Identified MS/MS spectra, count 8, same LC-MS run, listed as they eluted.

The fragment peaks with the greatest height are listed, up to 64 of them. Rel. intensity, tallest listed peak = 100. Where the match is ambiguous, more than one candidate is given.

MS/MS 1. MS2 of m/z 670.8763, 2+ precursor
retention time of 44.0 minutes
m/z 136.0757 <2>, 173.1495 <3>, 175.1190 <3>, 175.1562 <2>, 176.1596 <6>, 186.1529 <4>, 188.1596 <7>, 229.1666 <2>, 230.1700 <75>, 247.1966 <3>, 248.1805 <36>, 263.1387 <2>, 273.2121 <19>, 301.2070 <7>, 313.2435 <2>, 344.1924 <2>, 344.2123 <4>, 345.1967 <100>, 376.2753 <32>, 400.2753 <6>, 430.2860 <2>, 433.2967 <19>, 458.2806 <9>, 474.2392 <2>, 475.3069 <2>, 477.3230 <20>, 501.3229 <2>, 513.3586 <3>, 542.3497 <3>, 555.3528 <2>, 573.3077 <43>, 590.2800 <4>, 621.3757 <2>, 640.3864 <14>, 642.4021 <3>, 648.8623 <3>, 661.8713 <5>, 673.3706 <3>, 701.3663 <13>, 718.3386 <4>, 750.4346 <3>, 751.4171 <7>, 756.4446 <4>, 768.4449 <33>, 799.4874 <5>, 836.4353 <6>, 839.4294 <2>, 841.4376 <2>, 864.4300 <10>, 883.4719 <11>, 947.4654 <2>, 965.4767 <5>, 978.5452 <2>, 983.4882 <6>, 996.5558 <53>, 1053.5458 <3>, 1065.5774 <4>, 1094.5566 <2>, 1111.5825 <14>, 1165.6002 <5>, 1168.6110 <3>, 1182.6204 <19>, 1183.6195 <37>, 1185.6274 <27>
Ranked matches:
  (tmt)-DLDQYTK(tmt) (confidence 99%)
Theoretical neutral mass: 1339.7389 Da
Organism: Drosophila melanogaster
Interpreted peaks:
imm Y: 136.0757
cleaved tag: 230.1700
b1+: 345.1967
y1+: 376.2753
a2+: 430.2860
b2+: 458.2806
y2+: 477.3230
b3+: 573.3077
y3+: 640.3864
prec-H2O++: 661.8713
a4+: 673.3706
b4+: 701.3663
y4-H2O+: 750.4346
y4-NH3+: 751.4171
y4+: 768.4449
a5+: 836.4353
b5+: 864.4300
y5+: 883.4719
b6-H2O+: 947.4654
b6+: 965.4767
y6-H2O+: 978.5452
y6+: 996.5558

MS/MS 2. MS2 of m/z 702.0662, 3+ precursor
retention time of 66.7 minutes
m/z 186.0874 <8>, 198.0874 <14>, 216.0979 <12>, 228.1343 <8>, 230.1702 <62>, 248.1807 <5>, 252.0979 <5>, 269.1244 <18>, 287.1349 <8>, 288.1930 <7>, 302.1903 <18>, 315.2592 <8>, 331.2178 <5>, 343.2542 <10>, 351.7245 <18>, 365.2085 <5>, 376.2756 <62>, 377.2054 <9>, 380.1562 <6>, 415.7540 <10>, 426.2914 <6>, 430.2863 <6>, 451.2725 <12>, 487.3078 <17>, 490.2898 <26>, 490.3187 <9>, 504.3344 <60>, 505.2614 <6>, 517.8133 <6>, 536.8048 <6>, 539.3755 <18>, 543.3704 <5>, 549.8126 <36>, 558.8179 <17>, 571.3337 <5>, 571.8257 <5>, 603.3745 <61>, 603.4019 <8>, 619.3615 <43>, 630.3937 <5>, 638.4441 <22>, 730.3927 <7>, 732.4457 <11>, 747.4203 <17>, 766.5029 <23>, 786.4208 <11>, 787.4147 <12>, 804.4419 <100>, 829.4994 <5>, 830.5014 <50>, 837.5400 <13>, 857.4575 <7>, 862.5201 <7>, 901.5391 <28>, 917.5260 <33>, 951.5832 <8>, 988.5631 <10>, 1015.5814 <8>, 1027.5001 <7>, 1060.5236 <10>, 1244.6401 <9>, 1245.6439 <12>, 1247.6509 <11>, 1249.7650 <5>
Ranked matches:
  (tmt)-M(ox)ILVQANTAIGQDQK(tmt) (confidence 99%)
Theoretical neutral mass: 2103.1764 Da
Interpreted peaks:
int AN: 186.0874
int NT-H2O: 198.0874
int NT: 216.0979
int VQ: 228.1343
cleaved tag: 230.1702
int ANT-H2O: 269.1244
int ANT: 287.1349
y4-H2O++: 365.2085
y1+: 376.2756
b1+: 377.2054
b2-CH4SO+: 426.2914
y2-NH3+: 487.3078
b2+: 490.2898
y2+: 504.3344
b3-CH4SO+: 539.3755
b3+: 603.3745
y3+: 619.3615
b4-CH4SO+: 638.4441
y4-NH3+: 730.3927
y4+: 747.4203
b5-CH4SO+: 766.5029
y5-NH3+: 787.4147
y5+: 804.4419
b5+: 830.5014
b6-CH4SO+: 837.5400
b6+: 901.5391
y6+: 917.5260
b7-CH4SO+: 951.5832
y7+: 988.5631
b7+: 1015.5814

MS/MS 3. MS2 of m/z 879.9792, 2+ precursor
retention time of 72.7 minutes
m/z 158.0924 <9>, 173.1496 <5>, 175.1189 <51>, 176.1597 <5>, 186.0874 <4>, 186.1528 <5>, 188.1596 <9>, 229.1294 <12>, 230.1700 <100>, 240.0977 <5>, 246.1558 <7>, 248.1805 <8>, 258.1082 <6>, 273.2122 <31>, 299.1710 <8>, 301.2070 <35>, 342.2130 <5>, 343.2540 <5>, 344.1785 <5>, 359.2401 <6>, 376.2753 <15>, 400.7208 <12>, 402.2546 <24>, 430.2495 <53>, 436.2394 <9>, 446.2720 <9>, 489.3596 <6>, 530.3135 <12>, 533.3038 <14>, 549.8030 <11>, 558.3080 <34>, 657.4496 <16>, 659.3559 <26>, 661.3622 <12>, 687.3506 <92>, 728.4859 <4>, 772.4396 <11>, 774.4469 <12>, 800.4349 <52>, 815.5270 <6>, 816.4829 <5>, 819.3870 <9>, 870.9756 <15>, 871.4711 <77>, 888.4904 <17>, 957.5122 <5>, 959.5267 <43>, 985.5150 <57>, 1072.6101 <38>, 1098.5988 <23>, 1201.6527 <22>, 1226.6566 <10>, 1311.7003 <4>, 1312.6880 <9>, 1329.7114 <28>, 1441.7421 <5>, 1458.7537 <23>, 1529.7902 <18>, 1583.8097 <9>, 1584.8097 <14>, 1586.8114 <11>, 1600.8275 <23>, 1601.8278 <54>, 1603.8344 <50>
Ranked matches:
  (tmt)-AEQEIANLQSSLAR (confidence 99%)
Theoretical neutral mass: 1757.9475 Da
Organism: Drosophila melanogaster
Interpreted peaks:
y1-NH3+: 158.0924
y1+: 175.1189
int AN: 186.0874
y2-NH3+: 229.1294
cleaved tag: 230.1700
int EQ-H2O: 240.0977
y2+: 246.1558
int EQ: 258.1082
a1+: 273.2122
int IAN: 299.1710
b1+: 301.2070
y3-NH3+: 342.2130
y3+: 359.2401
a2+: 402.2546
b2+: 430.2495
y8-NH3++: 436.2394
y4+: 446.2720
a3+: 530.3135
y5+: 533.3038
b3+: 558.3080
a4+: 659.3559
y6+: 661.3622
b4+: 687.3506
a5+: 772.4396
y7+: 774.4469
b5+: 800.4349
prec-H2O++: 870.9756
b6+: 871.4711
y8+: 888.4904
y9+: 959.5267
b7+: 985.5150
y10+: 1072.6101
b8+: 1098.5988
y11+: 1201.6527
b9+: 1226.6566
y12-H2O+: 1311.7003
y12-NH3+: 1312.6880
y12+: 1329.7114
y13+: 1458.7537

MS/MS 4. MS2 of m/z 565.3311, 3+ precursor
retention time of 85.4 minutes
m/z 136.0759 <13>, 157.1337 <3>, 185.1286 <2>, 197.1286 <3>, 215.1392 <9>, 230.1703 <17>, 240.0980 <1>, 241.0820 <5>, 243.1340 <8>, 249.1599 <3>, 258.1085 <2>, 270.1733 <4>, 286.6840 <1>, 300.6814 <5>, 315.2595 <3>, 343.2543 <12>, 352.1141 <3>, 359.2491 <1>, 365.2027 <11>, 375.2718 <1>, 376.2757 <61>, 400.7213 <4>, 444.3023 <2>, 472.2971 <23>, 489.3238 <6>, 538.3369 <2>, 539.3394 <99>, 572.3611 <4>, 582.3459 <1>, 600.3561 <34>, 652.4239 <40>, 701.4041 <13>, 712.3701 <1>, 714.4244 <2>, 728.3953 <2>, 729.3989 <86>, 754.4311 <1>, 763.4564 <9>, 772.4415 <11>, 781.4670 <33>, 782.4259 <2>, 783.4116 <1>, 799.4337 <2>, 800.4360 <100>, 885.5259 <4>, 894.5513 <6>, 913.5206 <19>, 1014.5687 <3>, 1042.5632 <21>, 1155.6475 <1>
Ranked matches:
  (tmt)-LEQEAIELYK(tmt) (confidence 99%)
Theoretical neutral mass: 1692.9704 Da
Organism: Drosophila melanogaster
Interpreted peaks:
imm Y: 136.0759
int AI-CO: 157.1337
int AI: 185.1286
int IE-CO: 215.1392
cleaved tag: 230.1703
int EQ-H2O: 240.0980
int IE: 243.1340
int EQ: 258.1085
y2++: 270.1733
a1+: 315.2595
b1+: 343.2543
y1-NH3+: 359.2491
y1+: 376.2757
a2+: 444.3023
b2+: 472.2971
y2+: 539.3394
a3+: 572.3611
b3-H2O+: 582.3459
b3+: 600.3561
y3+: 652.4239
a4+: 701.4041
b4-NH3+: 712.3701
b4+: 729.3989
y4-H2O+: 763.4564
a5+: 772.4415
y4+: 781.4670
b5-H2O+: 782.4259
b5-NH3+: 783.4116
b5+: 800.4360
a6+: 885.5259
y5+: 894.5513
b6+: 913.5206
a7+: 1014.5687
b7+: 1042.5632
b8+: 1155.6475

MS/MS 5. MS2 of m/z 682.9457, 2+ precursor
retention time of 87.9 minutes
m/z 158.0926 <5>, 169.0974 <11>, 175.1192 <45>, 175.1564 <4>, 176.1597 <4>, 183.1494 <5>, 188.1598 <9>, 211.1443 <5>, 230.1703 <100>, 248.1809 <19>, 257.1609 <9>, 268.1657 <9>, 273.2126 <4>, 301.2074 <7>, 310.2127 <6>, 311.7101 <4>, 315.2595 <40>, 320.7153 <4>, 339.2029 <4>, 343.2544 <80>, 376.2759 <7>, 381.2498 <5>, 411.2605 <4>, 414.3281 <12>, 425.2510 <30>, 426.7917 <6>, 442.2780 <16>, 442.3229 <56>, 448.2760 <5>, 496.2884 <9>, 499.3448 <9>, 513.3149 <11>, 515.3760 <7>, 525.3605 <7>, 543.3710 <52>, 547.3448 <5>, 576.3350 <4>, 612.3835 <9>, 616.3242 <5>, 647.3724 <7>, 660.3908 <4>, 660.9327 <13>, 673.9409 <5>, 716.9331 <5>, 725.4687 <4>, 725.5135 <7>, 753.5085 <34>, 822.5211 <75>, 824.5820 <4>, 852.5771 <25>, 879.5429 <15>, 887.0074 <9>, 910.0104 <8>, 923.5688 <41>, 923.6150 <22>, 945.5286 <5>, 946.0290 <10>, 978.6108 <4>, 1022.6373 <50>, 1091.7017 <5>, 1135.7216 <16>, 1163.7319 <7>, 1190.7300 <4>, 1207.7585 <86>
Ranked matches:
  (tmt)-LVTPIVAPAVR (confidence 99%)
Theoretical neutral mass: 1363.8754 Da
Organism: Drosophila melanogaster
Interpreted peaks:
y1-NH3+: 158.0926
int AP: 169.0974
y1+: 175.1192
int PI-CO: 183.1494
int PI: 211.1443
cleaved tag: 230.1703
y5++: 257.1609
int VAP: 268.1657
int PIV: 310.2127
a1+: 315.2595
int VAPA: 339.2029
b1+: 343.2544
int PIVA: 381.2498
int VTPI: 411.2605
a2+: 414.3281
y4-NH3+: 425.2510
y4+: 442.2780
b2+: 442.3229
y5-NH3+: 496.2884
y5+: 513.3149
a3+: 515.3760
b3-H2O+: 525.3605
b3+: 543.3710
y6+: 612.3835
prec-H2O++: 673.9409
y7+: 725.4687
a5+: 725.5135
b5+: 753.5085
y8+: 822.5211
a6+: 824.5820
b6+: 852.5771
y9+: 923.5688
b7+: 923.6150
y10+: 1022.6373
b9+: 1091.7017

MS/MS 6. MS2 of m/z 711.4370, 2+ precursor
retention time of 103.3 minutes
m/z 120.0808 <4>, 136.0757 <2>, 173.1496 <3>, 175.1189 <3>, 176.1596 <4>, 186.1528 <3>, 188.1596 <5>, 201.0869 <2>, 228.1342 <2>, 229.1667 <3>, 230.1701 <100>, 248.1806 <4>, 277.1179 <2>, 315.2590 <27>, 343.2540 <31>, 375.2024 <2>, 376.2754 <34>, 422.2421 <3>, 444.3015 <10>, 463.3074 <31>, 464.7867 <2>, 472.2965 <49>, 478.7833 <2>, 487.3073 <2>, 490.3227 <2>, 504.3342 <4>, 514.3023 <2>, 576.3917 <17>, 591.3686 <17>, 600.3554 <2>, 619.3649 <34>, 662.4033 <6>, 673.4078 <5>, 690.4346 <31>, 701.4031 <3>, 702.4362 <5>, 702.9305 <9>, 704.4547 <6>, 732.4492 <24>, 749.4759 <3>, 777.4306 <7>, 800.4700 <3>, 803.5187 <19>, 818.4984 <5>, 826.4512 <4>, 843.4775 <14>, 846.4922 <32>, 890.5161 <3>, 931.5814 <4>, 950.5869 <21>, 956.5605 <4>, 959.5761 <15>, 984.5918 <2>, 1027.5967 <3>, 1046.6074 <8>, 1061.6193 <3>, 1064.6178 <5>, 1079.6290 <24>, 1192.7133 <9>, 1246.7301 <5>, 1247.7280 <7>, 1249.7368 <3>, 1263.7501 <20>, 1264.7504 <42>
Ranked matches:
  (tmt)-IEFLNLSK(tmt) (confidence 90%)
Theoretical neutral mass: 1420.8695 Da
Interpreted peaks:
imm F: 120.0808
int LN: 228.1342
cleaved tag: 230.1701
int EF: 277.1179
a1+: 315.2590
b1+: 343.2540
int FLN: 375.2024
y1+: 376.2754
a2+: 444.3015
y2+: 463.3074
b2+: 472.2965
y3+: 576.3917
a3+: 591.3686
b3+: 619.3649
y4-NH3+: 673.4078
y4+: 690.4346
prec-H2O++: 702.4362
prec-NH3++: 702.9305
a4+: 704.4547
b4+: 732.4492
y5+: 803.5187
a5+: 818.4984
b5+: 846.4922
a6+: 931.5814
y6+: 950.5869
b6+: 959.5761
b7+: 1046.6074
y7-H2O+: 1061.6193
y7+: 1079.6290

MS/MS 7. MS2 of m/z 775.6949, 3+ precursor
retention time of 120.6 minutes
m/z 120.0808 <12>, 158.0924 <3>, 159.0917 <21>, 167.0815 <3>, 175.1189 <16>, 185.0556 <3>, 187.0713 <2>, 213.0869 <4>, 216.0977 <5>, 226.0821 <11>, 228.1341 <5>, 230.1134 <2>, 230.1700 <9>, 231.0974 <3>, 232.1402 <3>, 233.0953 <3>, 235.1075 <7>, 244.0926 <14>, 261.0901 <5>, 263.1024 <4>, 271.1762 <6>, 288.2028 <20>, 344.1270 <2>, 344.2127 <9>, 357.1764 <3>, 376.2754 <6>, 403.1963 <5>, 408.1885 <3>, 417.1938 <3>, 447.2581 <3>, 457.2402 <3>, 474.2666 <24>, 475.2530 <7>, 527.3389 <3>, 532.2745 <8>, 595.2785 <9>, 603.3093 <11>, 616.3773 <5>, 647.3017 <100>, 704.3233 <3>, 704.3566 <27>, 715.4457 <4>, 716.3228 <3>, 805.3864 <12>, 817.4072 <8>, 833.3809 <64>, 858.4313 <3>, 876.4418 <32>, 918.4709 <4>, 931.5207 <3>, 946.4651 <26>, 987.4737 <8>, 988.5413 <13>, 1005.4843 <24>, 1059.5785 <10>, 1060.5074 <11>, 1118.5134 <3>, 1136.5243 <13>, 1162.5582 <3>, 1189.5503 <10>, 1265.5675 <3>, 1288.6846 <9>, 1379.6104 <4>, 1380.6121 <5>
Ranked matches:
  (tmt)-NMGDWLNEMETATEGELR (confidence 99%)
Theoretical neutral mass: 2324.0616 Da
Organism: Drosophila melanogaster
Interpreted peaks:
y1-NH3+: 158.0924
imm W: 159.0917
y1+: 175.1189
int EG: 187.0713
int ET-H2O: 213.0869
int NE-CO: 216.0977
int NE-H2O: 226.0821
int LN: 228.1341
cleaved tag: 230.1700
int ET: 231.0974
int EM-CO: 233.0953
int NE: 244.0926
int EM: 261.0901
y2-NH3+: 271.1762
y2+: 288.2028
b1+: 344.2127
int LNE: 357.1764
a2+: 447.2581
b2-H2O+: 457.2402
y4+: 474.2666
b2+: 475.2530
b3+: 532.2745
y5+: 603.3093
b4+: 647.3017
y6+: 704.3566
a5+: 805.3864
b5+: 833.3809
y8-H2O+: 858.4313
y8+: 876.4418
a6+: 918.4709
b6+: 946.4651
y9-H2O+: 987.4737
y9+: 1005.4843
b7+: 1060.5074
y10-H2O+: 1118.5134
y10+: 1136.5243
b8+: 1189.5503
y11+: 1265.5675
y12+: 1379.6104
y12+ isotope: 1380.6121

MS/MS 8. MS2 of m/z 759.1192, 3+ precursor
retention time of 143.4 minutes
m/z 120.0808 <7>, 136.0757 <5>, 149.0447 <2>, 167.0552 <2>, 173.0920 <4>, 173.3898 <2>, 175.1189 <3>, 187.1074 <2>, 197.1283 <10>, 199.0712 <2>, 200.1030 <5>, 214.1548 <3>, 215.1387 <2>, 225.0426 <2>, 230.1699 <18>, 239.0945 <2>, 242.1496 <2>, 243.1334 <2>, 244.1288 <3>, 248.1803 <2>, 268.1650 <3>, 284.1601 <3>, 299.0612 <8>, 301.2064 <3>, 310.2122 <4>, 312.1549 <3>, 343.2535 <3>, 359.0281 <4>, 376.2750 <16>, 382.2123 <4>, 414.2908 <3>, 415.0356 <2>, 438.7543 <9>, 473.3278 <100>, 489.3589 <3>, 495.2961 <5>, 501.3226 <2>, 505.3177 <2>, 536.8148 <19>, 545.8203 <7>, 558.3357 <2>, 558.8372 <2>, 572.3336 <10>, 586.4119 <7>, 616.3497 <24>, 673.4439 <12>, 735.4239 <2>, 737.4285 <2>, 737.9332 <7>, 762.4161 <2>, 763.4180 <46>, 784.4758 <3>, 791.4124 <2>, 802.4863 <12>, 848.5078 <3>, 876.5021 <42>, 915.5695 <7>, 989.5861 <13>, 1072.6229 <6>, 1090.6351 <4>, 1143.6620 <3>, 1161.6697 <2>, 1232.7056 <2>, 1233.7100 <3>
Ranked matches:
  (tmt)-AISDFLLTAAQLESLPK(tmt) (confidence 99%)
Theoretical neutral mass: 2274.3241 Da
Organism: Drosophila melanogaster
Interpreted peaks:
imm F: 120.0808
int TA: 173.0920
int LT-H2O: 197.1283
int AQ: 200.1030
int QL-CO: 214.1548
int LT: 215.1387
cleaved tag: 230.1699
int QL: 242.1496
int LE: 243.1334
int TAA: 244.1288
b1+: 301.2064
y1+: 376.2750
b2+: 414.2908
y2+: 473.3278
b3+: 501.3226
y3+: 586.4119
b4+: 616.3497
y4+: 673.4439
a5+: 735.4239
b5+: 763.4180
y5-H2O+: 784.4758
y5+: 802.4863
a6+: 848.5078
b6+: 876.5021
y6+: 915.5695
b7+: 989.5861
b8-H2O+: 1072.6229
b8+: 1090.6351
b9-H2O+: 1143.6620
b9+: 1161.6697
b10+: 1232.7056
b10+ isotope: 1233.7100

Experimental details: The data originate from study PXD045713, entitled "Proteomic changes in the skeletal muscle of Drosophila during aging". This one is from Drosophila melanogaster. Sample details: run type: fraction series; strain: w1118; material: thorax (skeletal muscle), male; mixed conditions: age 1 week and 8 weeks; fraction: 12. The protease used was trypsin. Acquired on Orbitrap Fusion with HCD.